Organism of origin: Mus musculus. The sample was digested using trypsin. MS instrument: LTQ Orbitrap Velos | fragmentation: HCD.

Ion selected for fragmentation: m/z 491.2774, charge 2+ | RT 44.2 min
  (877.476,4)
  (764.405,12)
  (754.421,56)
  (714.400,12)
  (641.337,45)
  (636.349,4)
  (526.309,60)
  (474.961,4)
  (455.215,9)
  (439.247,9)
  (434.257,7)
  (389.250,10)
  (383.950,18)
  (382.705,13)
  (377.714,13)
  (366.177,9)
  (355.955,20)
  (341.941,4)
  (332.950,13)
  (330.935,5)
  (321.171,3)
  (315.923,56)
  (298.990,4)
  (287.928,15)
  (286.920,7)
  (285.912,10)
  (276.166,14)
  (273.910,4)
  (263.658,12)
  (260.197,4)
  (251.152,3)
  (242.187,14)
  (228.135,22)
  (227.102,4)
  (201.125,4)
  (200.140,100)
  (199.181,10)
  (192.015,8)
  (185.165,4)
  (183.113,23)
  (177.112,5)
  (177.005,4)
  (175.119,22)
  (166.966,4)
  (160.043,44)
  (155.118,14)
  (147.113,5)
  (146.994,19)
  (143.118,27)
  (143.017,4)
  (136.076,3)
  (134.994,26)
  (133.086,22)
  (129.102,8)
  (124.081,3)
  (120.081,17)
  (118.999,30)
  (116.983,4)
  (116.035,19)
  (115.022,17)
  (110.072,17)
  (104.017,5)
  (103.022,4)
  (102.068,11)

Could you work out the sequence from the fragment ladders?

The 2+ precursor at m/z 491.2774 corresponds to a neutral mass of 980.540 Da.

From a start of water plus a proton (19.018), the y ions read from the C-terminal end:
y1 175.119: +156.101 = R
y2 276.166: +101.047 = T
y3 389.250: +113.084 = L/I
y4 526.309: +137.059 = H
y5 641.337: +115.028 = D
y6 754.421: +113.084 = L/I
Gap between the last y ion and the whole peptide (MH+): 227.13 = possibly A + R, or L/I + N, or Q + V

What the steps support is [227.13 Da]LDHLTR; they leave the rest open. Any L could be I.

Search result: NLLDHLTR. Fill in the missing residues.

NL accounts for the 227.13 gap (calc. 227.127).
Peptide mass: 980.540 Da (calculated).

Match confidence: 0.99
Interpreted peaks:
- 110.07: imm(H)
- 175.12: y1
- 200.14: a2
- 228.14: b2
- 263.66: y4^2
- 276.17: y2
- 321.17: y5^2
- 366.18: int(LDH)
- 377.71: y6^2
- 389.25: y3
- 434.26: y7^2
- 526.31: y4
- 641.34: y5
- 754.42: y6